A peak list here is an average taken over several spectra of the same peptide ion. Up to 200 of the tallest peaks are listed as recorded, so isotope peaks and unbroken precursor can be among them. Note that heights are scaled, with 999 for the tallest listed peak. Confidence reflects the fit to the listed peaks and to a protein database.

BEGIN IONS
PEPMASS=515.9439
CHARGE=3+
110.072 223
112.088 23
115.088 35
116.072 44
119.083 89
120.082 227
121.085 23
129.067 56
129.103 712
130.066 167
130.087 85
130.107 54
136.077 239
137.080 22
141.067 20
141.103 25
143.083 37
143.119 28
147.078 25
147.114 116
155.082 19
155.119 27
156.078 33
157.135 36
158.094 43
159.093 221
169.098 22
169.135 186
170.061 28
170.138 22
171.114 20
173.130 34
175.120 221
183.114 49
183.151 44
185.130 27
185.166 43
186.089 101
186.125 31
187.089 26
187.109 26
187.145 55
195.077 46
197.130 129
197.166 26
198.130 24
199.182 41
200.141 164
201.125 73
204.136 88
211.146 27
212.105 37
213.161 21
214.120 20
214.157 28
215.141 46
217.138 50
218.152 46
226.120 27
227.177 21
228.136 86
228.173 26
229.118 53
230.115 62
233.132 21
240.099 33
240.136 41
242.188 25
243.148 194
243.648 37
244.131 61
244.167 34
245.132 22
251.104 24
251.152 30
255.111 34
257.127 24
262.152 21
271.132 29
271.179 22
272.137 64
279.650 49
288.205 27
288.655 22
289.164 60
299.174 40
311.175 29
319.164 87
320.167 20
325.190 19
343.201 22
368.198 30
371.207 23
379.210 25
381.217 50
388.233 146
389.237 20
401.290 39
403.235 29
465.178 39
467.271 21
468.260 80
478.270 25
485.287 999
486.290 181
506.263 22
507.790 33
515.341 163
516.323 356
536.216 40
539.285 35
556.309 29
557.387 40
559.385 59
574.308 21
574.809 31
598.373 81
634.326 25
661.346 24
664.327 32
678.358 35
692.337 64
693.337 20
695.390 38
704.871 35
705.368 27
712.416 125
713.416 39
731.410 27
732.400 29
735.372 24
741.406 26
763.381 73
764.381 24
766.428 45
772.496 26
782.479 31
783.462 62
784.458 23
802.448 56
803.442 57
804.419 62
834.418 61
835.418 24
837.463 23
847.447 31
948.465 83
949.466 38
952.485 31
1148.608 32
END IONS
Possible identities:
- VKDYWAANLPVNR [98%]
Modifications: none
Elemental formula: C71H108N20O19
Calculated monoisotopic mass: 1544.8100 Da
Protein: Uncharacterized protein YejA (yejA, P33913)
Location: 229-241
Taxon: Escherichia coli
Peaks accounted for:
mz,ion
112.088,R-NH3 immonium
136.077,Y immonium
137.080,Y immonium 13C
158.094,y1-NH3
159.093,W immonium
175.120,y1
211.146,b2-NH3
228.173,b2
243.148,y4++
243.648,y4++ 13C
257.127,int. AAN
272.137,y2-NH3
289.164,y2
299.174,int. ANL
311.175,int. PVN
325.190,b3-H2O
343.201,b3
371.207,y3-NH3
388.233,y3
389.237,y3 13C
465.178,int. DYW
467.271,y4-H2O
468.260,y4-NH3
478.270,a4
485.287,y4
486.290,y4 13C
506.263,b4
536.216,int. DYWA
598.373,y5
695.390,y6-NH3
712.416,y6
713.416,y6 13C
763.381,b6
764.381,b6 13C
766.428,y7-NH3
834.418,b7
835.418,b7 13C
837.463,y8-NH3
948.465,b8
949.466,b8 13C

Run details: Taxonomy: Escherichia coli. For these spectra the fragmentation method was HCD.